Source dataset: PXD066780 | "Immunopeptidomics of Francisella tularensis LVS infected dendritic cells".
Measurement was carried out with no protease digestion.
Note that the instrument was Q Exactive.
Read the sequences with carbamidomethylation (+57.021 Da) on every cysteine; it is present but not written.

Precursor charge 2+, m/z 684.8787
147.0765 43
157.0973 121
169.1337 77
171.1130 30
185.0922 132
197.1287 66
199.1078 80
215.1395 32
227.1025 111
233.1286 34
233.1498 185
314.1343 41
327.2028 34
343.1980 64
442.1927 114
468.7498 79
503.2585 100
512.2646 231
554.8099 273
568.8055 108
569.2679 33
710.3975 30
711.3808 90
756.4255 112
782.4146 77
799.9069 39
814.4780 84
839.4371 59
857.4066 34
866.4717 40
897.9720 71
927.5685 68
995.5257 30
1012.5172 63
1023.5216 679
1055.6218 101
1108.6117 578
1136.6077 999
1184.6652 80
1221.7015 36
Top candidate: SPEQIRAPSGIIT (confidence 0.99)
Error: +1.4 ppm; Share of listed intensity explained: 77%; Bond coverage: 8 of 12; Source protein: Low-density lipoprotein receptor-related protein 12 (Lrp12, Q8BUJ9); Protein positions: 50-62; Species: Mus musculus; Observed mass: 1367.743 Da
Ion assignments:
| m/z | ion |
|---|---|
| 157.0973 | a2 |
| 171.1130 | int. GI |
| 185.0922 | b2 |
| 199.1078 | int. PE-CO |
| 215.1395 | y2-H2O |
| 227.1025 | int. PE |
| 233.1498 | y2 |
| 314.1343 | b3 |
| 442.1927 | b4 |
| 503.2585 | b10-H2O²⁺ |
| 512.2646 | b10²⁺ |
| 568.8055 | b11²⁺ |
| 711.3808 | b6 |
| 782.4146 | b7 |
| 814.4780 | y8 |
| 927.5685 | y9 |
| 995.5257 | a10 |
| 1023.5216 | b10 |
| 1055.6218 | y10 |
| 1108.6117 | a11 |
| 1136.6077 | b11 |
| 1184.6652 | y11 |